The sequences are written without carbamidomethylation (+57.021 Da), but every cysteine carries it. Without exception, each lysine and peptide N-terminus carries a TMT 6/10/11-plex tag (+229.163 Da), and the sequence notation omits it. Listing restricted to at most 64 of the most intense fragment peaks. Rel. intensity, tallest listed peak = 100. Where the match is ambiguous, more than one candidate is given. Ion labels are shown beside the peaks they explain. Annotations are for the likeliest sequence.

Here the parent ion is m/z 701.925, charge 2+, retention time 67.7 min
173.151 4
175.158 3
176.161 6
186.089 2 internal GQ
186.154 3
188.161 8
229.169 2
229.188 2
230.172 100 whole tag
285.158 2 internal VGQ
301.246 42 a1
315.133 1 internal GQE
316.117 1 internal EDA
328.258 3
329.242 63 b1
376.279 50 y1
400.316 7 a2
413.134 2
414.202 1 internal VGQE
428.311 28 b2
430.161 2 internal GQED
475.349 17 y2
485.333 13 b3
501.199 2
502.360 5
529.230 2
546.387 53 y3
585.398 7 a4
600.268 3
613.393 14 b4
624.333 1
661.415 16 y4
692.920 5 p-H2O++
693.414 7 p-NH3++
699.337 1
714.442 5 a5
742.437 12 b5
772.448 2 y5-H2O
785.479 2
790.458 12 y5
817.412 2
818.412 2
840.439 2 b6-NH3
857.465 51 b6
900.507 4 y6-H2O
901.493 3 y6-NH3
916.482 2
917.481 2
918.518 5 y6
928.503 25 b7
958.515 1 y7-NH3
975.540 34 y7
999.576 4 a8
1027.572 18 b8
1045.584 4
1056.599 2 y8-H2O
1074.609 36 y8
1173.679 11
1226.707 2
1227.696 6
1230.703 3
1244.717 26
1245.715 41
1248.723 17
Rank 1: VVGQEDAVK
Match confidence: 99%
Other contenders: none
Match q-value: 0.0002
Protein: ATPase AAA-2 domain protein (Dhaf_0389, B8G1T3)
Organism: Desulfitobacterium hafniense
Neutral mass: 1401.835 Da
Residues the ladder does not order: none

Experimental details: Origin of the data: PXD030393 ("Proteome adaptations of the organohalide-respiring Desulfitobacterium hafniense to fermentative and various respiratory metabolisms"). Organism: Desulfitobacterium hafniense DCB-2. Sample conditions: strain: DCB-2; material: cells; extract: OFF-Gel peptide fraction; fraction: 02. Digested with trypsin. Spectra from Orbitrap Fusion Lumos, fragmentation method HCD.